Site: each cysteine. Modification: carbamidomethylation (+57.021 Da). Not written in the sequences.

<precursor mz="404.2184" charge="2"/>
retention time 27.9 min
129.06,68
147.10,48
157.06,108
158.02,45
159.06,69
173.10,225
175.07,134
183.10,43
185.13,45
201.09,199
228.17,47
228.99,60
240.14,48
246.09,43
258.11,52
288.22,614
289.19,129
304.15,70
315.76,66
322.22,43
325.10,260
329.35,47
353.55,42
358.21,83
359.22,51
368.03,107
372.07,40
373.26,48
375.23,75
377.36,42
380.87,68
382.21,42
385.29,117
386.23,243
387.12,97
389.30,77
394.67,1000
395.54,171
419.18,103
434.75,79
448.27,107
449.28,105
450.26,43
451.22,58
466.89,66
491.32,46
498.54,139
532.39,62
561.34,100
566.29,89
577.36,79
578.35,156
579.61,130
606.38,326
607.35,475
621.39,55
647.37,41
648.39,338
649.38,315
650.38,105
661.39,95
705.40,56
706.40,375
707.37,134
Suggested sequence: TVAM(+15.99)IEK
Posterior probability: 95%
Other contenders: none
Molecular formula: C34H62N8O12S
Monoisotopic mass: 806.4208 Da
Mass error: +1.8 ppm
Share of listed intensity explained: 23%
Cleavages seen: 5 of 6
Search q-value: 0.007
Taxon: Thermaerobacillus caldiproteolyticus
Order not fixed by the main ion series: A3-M4
Peak labels:
129.06,68 <y1-H2O>
147.10,48 <y1>
157.06,108 <?>
158.02,45 <?>
159.06,69 <?>
173.10,225 <a2>
175.07,134 <?>
183.10,43 <b2-H2O>
185.13,45 <?>
201.09,199 <b2>
228.17,47 <?>
228.99,60 <?>
240.14,48 <?>
246.09,43 <?>
258.11,52 <y2-H2O>
288.22,614 <?>
289.19,129 <?>
304.15,70 <?>
315.76,66 <?>
322.22,43 <?>
325.10,260 <?>
329.35,47 <?>
353.55,42 <?>
358.21,83 <?>
359.22,51 <?>
368.03,107 <?>
372.07,40 <?>
373.26,48 <?>
375.23,75 <?>
377.36,42 <?>
380.87,68 <?>
382.21,42 <?>
385.29,117 <?>
386.23,243 <?>
387.12,97 <?>
389.30,77 <y3>
394.67,1000 <?>
395.54,171 <?>
419.18,103 <b4>
434.75,79 <?>
448.27,107 <?>
449.28,105 <?>
450.26,43 <?>
451.22,58 <?>
466.89,66 <?>
491.32,46 <?>
498.54,139 <?>
532.39,62 <b5>
561.34,100 <?>
566.29,89 <?>
577.36,79 <?>
578.35,156 <?>
579.61,130 <?>
606.38,326 <?>
607.35,475 <y5>
621.39,55 <?>
647.37,41 <?>
648.39,338 <?>
649.38,315 <?>
650.38,105 <?>
661.39,95 <b6>
705.40,56 <?>
706.40,375 <y6>
707.37,134 <y6 isotope>

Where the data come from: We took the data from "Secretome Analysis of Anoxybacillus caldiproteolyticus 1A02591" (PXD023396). The sample comes from Thermaerobacillus caldiproteolyticus. Sample details: strain: 1A02591; material: culture supernatant (secretome); medium: casein medium (0.3% casein, 0.2% yeast extract, artificial seawater, pH 7.5); time: 12 h growth at 55°C; extract: TCA/acetone precipitated proteins, trypsin digest; genome: JAEILW000000000. The digestion used trypsin. Instrument: LTQ Orbitrap Elite (fragmentation by CID). Low-resolution MS/MS; allow 0.5 m/z on fragment masses.